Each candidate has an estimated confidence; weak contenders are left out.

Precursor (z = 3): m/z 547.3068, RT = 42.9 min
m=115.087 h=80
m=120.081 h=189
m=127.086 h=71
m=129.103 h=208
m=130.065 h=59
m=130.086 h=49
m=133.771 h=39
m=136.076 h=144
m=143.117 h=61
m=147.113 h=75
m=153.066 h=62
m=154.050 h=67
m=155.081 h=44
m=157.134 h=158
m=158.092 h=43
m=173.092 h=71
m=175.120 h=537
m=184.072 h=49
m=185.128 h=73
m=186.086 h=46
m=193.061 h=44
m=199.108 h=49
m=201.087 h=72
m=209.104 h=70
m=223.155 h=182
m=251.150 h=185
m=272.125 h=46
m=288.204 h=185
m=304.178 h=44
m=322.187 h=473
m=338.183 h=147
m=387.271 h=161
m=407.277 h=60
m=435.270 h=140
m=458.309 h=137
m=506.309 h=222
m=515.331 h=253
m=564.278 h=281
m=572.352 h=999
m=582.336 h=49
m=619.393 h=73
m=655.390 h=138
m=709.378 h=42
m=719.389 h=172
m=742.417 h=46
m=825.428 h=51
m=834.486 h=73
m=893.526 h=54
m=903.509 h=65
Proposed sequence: IAHIALTGGSM[+15.9949]GGAVLR
Match probability: 45%
Could also be: LAHIALTGGSM[+15.9949]GGAVLR, 45%
These differ only by I and L, which have the same mass.
Measured neutral mass: 1638.899 Da
Ion assignments (first sequence):
- y1, 175.120
- y2, 288.204
- y3, 387.271
- y4, 458.309
- y5, 515.331
- y6, 572.352
- y7, 719.389
- b2, 185.128
- b3, 322.187
- b4, 435.270
- b5, 506.309
- b6, 619.393
- b9, 834.486
- y1-NH3, 158.092
- y7-CH4SO, 655.390
- y8-CH4SO, 742.417
- b3-H2O, 304.178
- b10-H2O, 903.509
- a2, 157.134
- a4, 407.277
- int(GGA), 186.086
- int(AH), 209.104
- int(HI-CO), 223.155
- int(HI), 251.150

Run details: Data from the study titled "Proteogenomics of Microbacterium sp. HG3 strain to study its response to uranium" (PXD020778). The sample under study is from Microbacterium sp. Recorded for this sample: strain: HG3. The peptides come from proteins digested with trypsin. What were the spectra measured on? Q Exactive HF.